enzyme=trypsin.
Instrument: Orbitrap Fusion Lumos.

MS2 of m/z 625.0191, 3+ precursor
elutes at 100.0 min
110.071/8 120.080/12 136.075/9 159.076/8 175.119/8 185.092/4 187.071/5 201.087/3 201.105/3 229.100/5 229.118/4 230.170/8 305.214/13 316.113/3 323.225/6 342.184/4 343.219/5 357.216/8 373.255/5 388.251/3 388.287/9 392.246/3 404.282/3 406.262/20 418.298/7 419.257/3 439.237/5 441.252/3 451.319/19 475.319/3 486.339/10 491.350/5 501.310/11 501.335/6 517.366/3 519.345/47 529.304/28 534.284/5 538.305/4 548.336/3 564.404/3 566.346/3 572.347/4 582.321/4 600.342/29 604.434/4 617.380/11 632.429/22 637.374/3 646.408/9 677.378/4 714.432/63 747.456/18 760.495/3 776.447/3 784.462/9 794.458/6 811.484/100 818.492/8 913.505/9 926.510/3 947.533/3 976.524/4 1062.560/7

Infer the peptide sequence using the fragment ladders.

The precursor is at m/z 625.0191, its charge is 3+, and its neutral mass is 1872.035 Da.

The y series goes from the C-terminus, and its starting value is water plus a proton (19.018):
y1 175.119: +156.101 = R
y3 373.255: +198.136 = tentatively V + V
y4 486.339: +113.084 = L/I
y5 617.380: +131.041 = M
y6 714.432: +97.052 = P
y7 811.484: +97.052 = P
y8 926.510: +115.026 = D
Step from the last y ion to MH+: 946.53 = residues not identified by this step

Here is the b series, read from the N-terminus and starting from a proton (1.007):
b1 406.262: +405.255 = T with the terminal +304.21
b2 519.345: +113.083 = L/I
b3 632.429: +113.084 = L/I
b4 747.456: +115.027 = tentatively D
b5 818.492: +71.036 = A
b6 947.533: +129.041 = E
b7 1062.560: +115.027 = D

The steps fix [TMTpro]-TLL<115.027>AEDPPML<198.136>R, where a mass stands for residues that they leave open. Leu and Ile weigh the same, so both are written L.

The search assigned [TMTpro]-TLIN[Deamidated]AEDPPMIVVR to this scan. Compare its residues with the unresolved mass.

115.027: N[Deamidated], 115.027 by calculation
198.136: VV, 198.137 by calculation
The whole peptide comes to 1872.035 Da, against 1872.035 measured.

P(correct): 0.99
Labelled peaks: 159.076: internal N[Deamidated]A-CO, 175.119: y1, 187.071: internal N[Deamidated]A, 201.087: internal AE, 201.105: internal PM-CO, 229.100: internal PM, 229.118: internal IN[Deamidated], 305.214: cleaved tag, 316.113: internal N[Deamidated]AE, 342.184: internal PMI, 373.255: y3, 406.262: b1, 439.237: internal PPMI, 441.252: internal PMIV, 486.339: y4, 491.350: a2, 501.335: b2-H2O, 519.345: b2, 538.305: internal PPMIV, 604.434: a3, 617.380: y5, 632.429: b3, 637.374: internal PPMIVV, 714.432: y6, 747.456: b4, 794.458: y7-NH3, 811.484: y7, 818.492: b5, 926.510: y8, 947.533: b6, 1062.560: b7